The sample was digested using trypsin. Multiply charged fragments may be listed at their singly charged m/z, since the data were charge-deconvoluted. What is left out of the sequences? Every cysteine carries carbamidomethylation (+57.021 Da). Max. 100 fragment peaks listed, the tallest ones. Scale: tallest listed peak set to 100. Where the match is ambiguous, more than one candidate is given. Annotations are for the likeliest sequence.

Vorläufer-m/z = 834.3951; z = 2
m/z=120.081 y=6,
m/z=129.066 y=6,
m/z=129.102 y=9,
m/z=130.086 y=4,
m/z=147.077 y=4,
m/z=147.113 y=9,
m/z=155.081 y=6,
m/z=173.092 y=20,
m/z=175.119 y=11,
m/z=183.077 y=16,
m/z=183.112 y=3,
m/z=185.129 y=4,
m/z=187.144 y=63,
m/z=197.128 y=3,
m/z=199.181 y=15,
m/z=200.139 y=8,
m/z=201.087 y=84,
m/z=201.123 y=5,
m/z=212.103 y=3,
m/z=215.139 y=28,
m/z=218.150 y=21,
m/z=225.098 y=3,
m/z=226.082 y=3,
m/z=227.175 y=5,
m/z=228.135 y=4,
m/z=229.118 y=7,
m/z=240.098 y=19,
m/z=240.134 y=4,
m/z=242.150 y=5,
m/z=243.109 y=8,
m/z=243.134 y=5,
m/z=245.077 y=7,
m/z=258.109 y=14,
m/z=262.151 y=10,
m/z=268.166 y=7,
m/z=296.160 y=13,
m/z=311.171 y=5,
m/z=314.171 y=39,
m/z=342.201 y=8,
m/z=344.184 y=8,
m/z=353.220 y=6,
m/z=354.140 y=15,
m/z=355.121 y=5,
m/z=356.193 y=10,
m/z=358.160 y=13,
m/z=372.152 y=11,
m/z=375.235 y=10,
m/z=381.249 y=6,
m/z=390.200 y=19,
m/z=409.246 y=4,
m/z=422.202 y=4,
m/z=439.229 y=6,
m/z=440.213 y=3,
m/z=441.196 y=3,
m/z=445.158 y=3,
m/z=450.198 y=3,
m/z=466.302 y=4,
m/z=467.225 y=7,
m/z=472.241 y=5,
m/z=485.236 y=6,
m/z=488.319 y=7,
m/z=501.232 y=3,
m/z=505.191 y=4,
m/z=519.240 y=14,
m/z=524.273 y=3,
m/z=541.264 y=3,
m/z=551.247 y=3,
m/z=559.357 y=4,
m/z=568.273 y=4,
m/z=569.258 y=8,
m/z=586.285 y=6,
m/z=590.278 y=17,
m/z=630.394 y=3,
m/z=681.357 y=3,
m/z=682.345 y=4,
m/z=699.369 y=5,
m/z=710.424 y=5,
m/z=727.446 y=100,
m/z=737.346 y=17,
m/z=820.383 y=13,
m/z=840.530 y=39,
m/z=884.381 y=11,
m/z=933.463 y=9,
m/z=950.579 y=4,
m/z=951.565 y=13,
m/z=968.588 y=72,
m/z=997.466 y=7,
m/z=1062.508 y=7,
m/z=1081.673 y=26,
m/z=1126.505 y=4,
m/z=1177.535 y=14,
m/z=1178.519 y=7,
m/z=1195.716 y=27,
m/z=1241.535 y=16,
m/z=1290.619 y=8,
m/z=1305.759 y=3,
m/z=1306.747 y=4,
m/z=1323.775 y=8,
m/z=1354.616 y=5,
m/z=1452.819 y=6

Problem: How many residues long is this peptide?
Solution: 15 residues.

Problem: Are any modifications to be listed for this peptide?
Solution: Yes. Mods: oxidation on M8.

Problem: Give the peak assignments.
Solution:
* 147.113 = y1 +K
* 218.150 = y2 +A
* 390.200 = y4 +GD
* 519.240 = y5 +E
* 590.278 = y6 +A
* 737.346 = y7 +F
* 884.381 = y8 +M[Oxidation]
* 997.466 = y9 +L
* 1126.505 = y10 +E
* 1241.535 = y11 +D
* 1354.616 = y12 +I
* 201.087 = b2 +EA
* 314.171 = b3 +L
* 129.102 = y1-H2O
* 130.086 = y1-NH3
* 200.139 = y2-H2O
* 201.123 = y2-NH3
* 501.232 = y5-H2O
* 820.383 = y8-CH4SO
* 933.463 = y9-CH4SO
* 1062.508 = y10-CH4SO
* 1177.535 = y11-CH4SO
* 1290.619 = y12-CH4SO
* 183.077 = b2-H2O
* 296.160 = b3-H2O
* 409.246 = b4-H2O
* 524.273 = b5-H2O
* 173.092 = a2
* 240.098 = int(AEG-H2O)
* 258.109 = int(AEG)
* 342.201 = int(LID)
* 358.160 = int(IDE)
* 120.081 = Imm-F

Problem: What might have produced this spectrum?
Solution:
1. EALIDELM[Oxidation]FAEGDAK (99%)

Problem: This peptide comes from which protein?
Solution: CDK-activating kinase assembly factor MAT1 (LOC118279375, A0A2H1WTW5, Spodoptera frugiperda), residues 181 to 195 (shared; other genes: 1).

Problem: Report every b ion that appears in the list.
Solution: b2 and b3.

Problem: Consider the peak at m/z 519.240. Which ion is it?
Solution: For m/z 519.240, the assignment is y5: the last 5 residues (EGDAK), charge 1+.